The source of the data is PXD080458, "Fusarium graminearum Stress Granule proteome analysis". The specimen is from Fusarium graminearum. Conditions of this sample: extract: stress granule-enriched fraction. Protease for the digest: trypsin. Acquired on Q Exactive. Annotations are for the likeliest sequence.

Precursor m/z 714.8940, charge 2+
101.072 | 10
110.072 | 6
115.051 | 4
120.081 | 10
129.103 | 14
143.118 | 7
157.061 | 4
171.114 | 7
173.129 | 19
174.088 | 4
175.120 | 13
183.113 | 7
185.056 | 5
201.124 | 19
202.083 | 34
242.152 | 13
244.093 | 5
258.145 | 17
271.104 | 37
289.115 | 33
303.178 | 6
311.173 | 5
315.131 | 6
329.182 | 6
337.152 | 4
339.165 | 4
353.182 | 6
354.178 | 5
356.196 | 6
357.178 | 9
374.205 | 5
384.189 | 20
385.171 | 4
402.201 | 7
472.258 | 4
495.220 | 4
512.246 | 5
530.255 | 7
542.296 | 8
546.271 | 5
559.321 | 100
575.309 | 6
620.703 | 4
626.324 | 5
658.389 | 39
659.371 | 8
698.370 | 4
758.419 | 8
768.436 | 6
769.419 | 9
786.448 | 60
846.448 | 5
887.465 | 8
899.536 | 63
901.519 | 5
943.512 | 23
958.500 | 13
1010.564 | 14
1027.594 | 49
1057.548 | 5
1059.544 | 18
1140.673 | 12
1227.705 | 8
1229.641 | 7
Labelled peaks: 559.32 = y5; 899.54 = y8; 786.45 = y7; 1027.59 = y9; 658.39 = y6; 271.10 = b3-H2O; 202.08 = b2; 289.12 = b3; 384.19 = b4-H2O; 201.12 = SL internal; 173.13 = SL-CO internal; 1010.56 = y9-NH3; 175.12 = y1; 242.15 = LQ internal; 1140.67 = y10; 101.07 = Q immonium; 769.42 = y7-NH3; 1227.71 = y11; 542.30 = y5-NH3; 183.11 = SL-H2O internal; 530.26 = b5; 402.20 = b4; 329.18 = SLQ internal; 768.44 = y7-H2O; 512.25 = b5-H2O; 311.17 = SLQ-H2O internal; 626.32 = b6-NH3; 185.06 = b2-NH3; 374.21 = a4; 385.17 = b4-NH3; 174.09 = a2
Peptide: SNSLQLQVPSLSR
Reliability: 99%
Other possibilities: none close
PTMs: none
Elemental formula: C60H105N19O21
Calculated mass: 1427.7732 Da
Precursor error: +0.1 ppm
Explained intensity: 72%
Bonds covered: 8 of 12
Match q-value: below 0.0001
From protein: Altered inheritance of mitochondria protein 24, mitochondrial (FUG_LOCUS356327, A0A2H3G1E1)
Residues: 239-251
Protein's organism: Gibberella zeae
Observed mass: 1427.773 Da
Stretches of unproven order: S1-N2, P9-S12